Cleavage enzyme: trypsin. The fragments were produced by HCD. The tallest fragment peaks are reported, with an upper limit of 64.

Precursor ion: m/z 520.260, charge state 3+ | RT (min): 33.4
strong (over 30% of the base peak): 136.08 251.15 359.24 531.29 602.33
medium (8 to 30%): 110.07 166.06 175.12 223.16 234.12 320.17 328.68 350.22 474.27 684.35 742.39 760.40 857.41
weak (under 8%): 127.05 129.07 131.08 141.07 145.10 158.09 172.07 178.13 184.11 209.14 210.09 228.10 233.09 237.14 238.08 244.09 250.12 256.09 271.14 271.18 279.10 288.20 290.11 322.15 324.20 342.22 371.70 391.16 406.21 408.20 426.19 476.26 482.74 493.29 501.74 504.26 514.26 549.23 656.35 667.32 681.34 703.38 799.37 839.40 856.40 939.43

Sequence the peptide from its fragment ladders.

From precursor m/z 520.260 and charge 3+, the neutral mass comes to 1557.758 Da.

y ladder, starting at 19.018 for water plus a proton, read from the C-terminus:
y1 175.12: +156.10 = R
y2 288.20: +113.08 = L/I
y3 359.24: +71.04 = A
y4 474.27: +115.03 = D
y5 531.29: +57.02 = G
y6 602.33: +71.04 = A
y7 703.38: +101.05 = T
y8 760.40: +57.02 = G
Gap between the last y ion and the whole peptide (MH+): 798.37 = a stretch that the mass alone does not identify

b-ion series, N-terminus onward, starting at 1.007 (a proton):
b2 251.15: +250.14 = perhaps H + L/I (order unknown)
b3 350.22: +99.07 = V
b ion 684.35: +334.13 = a stretch that the mass alone does not identify
b ion 799.37: +115.02 = a mass that would fit D
b ion 856.40: +57.03 = G

Result: <gap 250.14>V<gap 334.13><gap 115.02>GTAGDALR, incomplete where a mass is shown. L = Leu or Ile.

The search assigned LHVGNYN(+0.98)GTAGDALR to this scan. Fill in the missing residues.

LH accounts for the 250.14 gap (calc. 250.143).
GNY accounts for the 334.13 gap (calc. 334.128).
N(+0.98) accounts for the 115.02 gap (calc. 115.027).
Whole peptide: calculated 1557.754 Da, measured 1557.758.

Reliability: secure
Assigned peaks:
| m/z | ion |
|---|---|
| 110.07 | H immonium |
| 129.07 | internal AG |
| 136.08 | Y immonium |
| 158.09 | y1-NH3 |
| 172.07 | internal GN |
| 175.12 | y1 |
| 209.14 | internal HV-CO |
| 223.16 | a2 |
| 237.14 | internal HV |
| 244.09 | internal AGD |
| 251.15 | b2 |
| 271.14 | internal VGN |
| 271.18 | y2-NH3 |
| 279.10 | internal YN(+0.98) |
| 288.20 | y2 |
| 342.22 | y3-NH3 |
| 350.22 | b3 |
| 359.24 | y3 |
| 371.70 | y8-H2O^2 |
| 408.20 | internal HVGN |
| 474.27 | y4 |
| 504.26 | b5-NH3 |
| 531.29 | y5 |
| 602.33 | y6 |
| 656.35 | a6 |
| 667.32 | b6-NH3 |
| 684.35 | b6 |
| 703.38 | y7 |
| 742.39 | y8-H2O |
| 760.40 | y8 |
| 799.37 | b7 |
| 856.40 | b8 |
| 857.41 | y9-H2O |
| 939.43 | b9-H2O |